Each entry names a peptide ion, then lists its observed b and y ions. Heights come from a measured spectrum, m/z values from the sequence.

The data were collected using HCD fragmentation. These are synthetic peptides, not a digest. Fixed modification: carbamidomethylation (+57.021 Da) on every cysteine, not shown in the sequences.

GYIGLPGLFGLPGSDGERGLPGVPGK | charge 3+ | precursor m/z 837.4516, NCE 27
147.11 2 y1
204.13 2 y2
221.09 8 b2
301.19 38 y3
334.18 7 b3
391.20 48 b4
400.26 1 y4
457.28 1 y5
504.28 22 b5
505.29 6 y10^2
533.80 3 y11^2
554.33 9 y6
591.32 1 y12^2
601.33 1 b6
634.83 1 y13^2
658.36 1 b7
663.34 1 y14^2
667.41 1 y7
711.87 21 y15^2
724.44 1 y8
768.41 3 y16^2
771.44 3 b8
796.92 11 y17^2
870.46 12 y18^2
880.54 1 y9
918.51 1 b9
927.00 2 y19^2
955.51 5 y20^2
975.53 1 b10
1004.04 100 y21^2
1009.58 1 y10
1060.58 2 y22^2
1066.60 8 y11
1088.61 1 b11
1089.09 9 y23^2
1105.58 1 b23^2
1145.63 1 y24^2
1181.63 1 y12
1182.62 1 b25^2
1268.66 1 y13
1325.68 1 y14
1422.73 15 y15
1501.77 1 b16
1535.82 1 y16
1592.84 1 y17
1739.91 1 y18

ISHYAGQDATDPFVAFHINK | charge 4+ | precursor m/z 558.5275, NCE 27
147.11 6 y1
201.12 3 b2
261.16 9 y2
329.69 1 y5^2
338.18 6 b3
358.20 12 y9^3
374.24 4 y3
379.19 8 b7^2
396.55 3 y10^3
414.74 4 y7^2
436.70 39 b8^2
472.22 8 b9^2
488.27 5 y8^2
501.25 8 b4
511.30 9 y4
522.74 4 b10^2
536.80 100 y9^2
572.28 14 b5
580.25 6 b11^2
594.31 32 y10^2
628.78 3 b12^2
629.30 14 b6
644.84 34 y11^2
658.37 11 y5
680.36 15 y12^2
702.31 3 b13^2
706.67 2 y19^3
729.40 28 y6
737.87 20 y13^2
757.36 8 b7
828.47 15 y7
872.39 15 b8
943.43 6 b9
975.54 5 y8
1072.59 11 y9
1159.50 2 b11

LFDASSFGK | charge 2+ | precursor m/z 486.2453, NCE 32
147.11 6 y1
204.13 31 y2
261.16 20 b2
351.20 35 y3
376.19 9 b3
429.70 1 y8^2
438.23 21 y4
447.22 1 b4
525.27 24 y5
596.30 35 y6
711.33 100 y7
858.40 36 y8

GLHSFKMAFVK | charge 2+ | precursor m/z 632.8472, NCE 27
147.11 25 y1
171.11 2 b2
246.18 14 y2
308.17 34 b3
393.25 5 y3
395.20 10 b4
436.73 2 b8^2
464.29 4 y4
479.26 2 y8^2
510.26 11 b9^2
542.27 7 b5
547.79 100 y9^2
559.79 18 b10^2
595.33 8 y5
604.34 7 y10^2
670.37 4 b6
723.42 9 y6
801.41 4 b7
870.49 17 y7
872.44 8 b8
957.52 51 y8
1019.51 18 b9
1094.58 5 y9
1118.58 20 b10

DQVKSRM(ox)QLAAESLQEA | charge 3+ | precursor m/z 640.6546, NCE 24
219.10 17 y2
244.09 13 b2
343.16 6 b3
347.16 8 y3
551.79 4 b9^2
587.31 8 b10^2
622.82 10 b11^2
687.35 26 b12^2
730.86 92 b13^2
787.40 66 b14^2
851.43 100 b15^2
915.95 3 b16^2

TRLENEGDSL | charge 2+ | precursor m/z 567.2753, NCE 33
132.10 27 y1
219.13 44 y2
258.16 8 b2
307.67 2 b5^2
334.16 1 y3
371.24 5 b3
372.19 4 b6^2
391.18 1 y4
400.70 1 b7^2
458.21 1 b8^2
500.28 24 b4
501.73 2 b9^2
520.22 1 y5
614.33 26 b5
634.27 1 y6
743.37 26 b6
800.39 23 b7
915.42 100 b8
1002.45 25 b9

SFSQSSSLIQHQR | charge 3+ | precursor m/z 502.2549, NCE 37
175.12 27 y1
220.62 4 y3^2
235.11 32 b2
303.18 33 y2
322.14 4 b3
341.19 9 y5^2
397.74 7 y6^2
440.24 63 y3
441.25 17 y7^2
484.77 10 y8^2
528.28 17 y9^2
568.30 100 y4
635.83 9 y11^2
681.38 67 y5
794.46 24 y6
881.50 38 y7
968.53 39 y8
1055.56 73 y9

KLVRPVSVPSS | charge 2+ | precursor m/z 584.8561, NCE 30
106.05 2 y1
193.08 5 y2
242.19 1 b2
290.13 100 y3
341.25 1 b3
389.20 3 y4
390.76 2 b7^2
440.29 12 b8^2
488.82 12 b9^2
497.36 4 b4
532.33 11 b10^2
672.36 1 y7
693.48 3 b6
780.51 7 b7
828.46 2 y8
879.58 97 b8
927.53 7 y9
1040.61 6 y10
1063.66 1 b10

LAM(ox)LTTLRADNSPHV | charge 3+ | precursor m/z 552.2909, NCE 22
118.09 1 y1
185.13 34 b2
255.15 1 y2
332.16 24 b3
352.20 3 y3
439.23 1 y4
445.25 5 b4
448.22 3 y8^2
458.77 2 b8^2
494.29 1 b9^2
504.76 4 y9^2
546.30 23 b5
553.27 4 y5
555.29 19 y10^2
605.81 51 y11^2
647.34 1 b6
662.35 72 y12^2
735.87 100 y13^2
760.43 1 b7
769.39 1 b14^2
771.39 38 y14^2

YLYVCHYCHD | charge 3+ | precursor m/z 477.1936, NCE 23
134.04 1 y1
271.10 1 y2
277.15 12 b2
366.13 1 y5^2
418.69 1 b6^2
431.13 1 y3
440.22 1 b3
446.15 8 y6^2
495.68 10 y7^2
577.21 100 y8^2
594.20 3 y4
633.76 25 y9^2
731.26 3 y5
836.38 1 b6
891.29 6 y6
990.36 1 y7

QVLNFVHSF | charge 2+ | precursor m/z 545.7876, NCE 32
166.09 64 y1
228.13 59 b2
253.12 28 y2
390.18 100 y3
636.31 47 y5
750.36 44 y6
863.44 70 y7